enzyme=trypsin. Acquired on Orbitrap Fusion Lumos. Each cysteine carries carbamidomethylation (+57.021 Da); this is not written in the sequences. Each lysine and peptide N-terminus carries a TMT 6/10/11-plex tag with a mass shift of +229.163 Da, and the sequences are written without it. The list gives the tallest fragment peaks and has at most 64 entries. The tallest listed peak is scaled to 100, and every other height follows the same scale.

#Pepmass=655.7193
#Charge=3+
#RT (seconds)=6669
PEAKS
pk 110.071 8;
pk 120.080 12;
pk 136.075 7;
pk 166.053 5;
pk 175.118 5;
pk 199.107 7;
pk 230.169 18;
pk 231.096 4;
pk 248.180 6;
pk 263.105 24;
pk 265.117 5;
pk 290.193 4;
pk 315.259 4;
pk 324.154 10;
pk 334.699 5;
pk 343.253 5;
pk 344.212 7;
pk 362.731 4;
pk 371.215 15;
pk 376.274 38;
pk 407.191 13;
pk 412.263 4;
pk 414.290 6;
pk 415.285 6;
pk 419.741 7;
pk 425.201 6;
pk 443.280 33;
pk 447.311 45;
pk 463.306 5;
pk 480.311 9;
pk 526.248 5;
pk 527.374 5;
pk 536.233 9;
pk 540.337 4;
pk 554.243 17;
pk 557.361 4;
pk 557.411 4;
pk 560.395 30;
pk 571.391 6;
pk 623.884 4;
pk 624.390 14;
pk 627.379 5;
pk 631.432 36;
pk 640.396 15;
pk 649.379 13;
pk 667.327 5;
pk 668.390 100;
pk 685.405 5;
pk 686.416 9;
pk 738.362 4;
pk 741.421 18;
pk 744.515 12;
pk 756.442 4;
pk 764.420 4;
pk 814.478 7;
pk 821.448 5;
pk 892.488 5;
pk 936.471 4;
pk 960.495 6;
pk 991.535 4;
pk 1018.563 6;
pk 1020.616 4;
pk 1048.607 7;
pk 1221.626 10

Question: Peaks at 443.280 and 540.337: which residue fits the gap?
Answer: The distance between the peaks is 97.057, which fits the residue mass of proline (P), 97.053.

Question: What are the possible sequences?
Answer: NVPQPPETEIALAK - 99%

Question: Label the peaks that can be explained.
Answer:
376.274,y1
447.311,y2
560.395,y3
631.432,y4
744.515,y5
649.379,y10^2
344.212,b1
443.280,b2
540.337,b3
668.390,b4
991.535,b7
1221.626,b9
415.285,a2
640.396,a4
231.096,internal ET
324.154,internal PPE
425.201,internal PPET
554.243,internal PPETE
667.327,internal PPETEI
230.169,cleaved tag

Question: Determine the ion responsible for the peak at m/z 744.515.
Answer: m/z 744.515 is due to y5, that is, the last 5 residues (IALAK), charge 1+.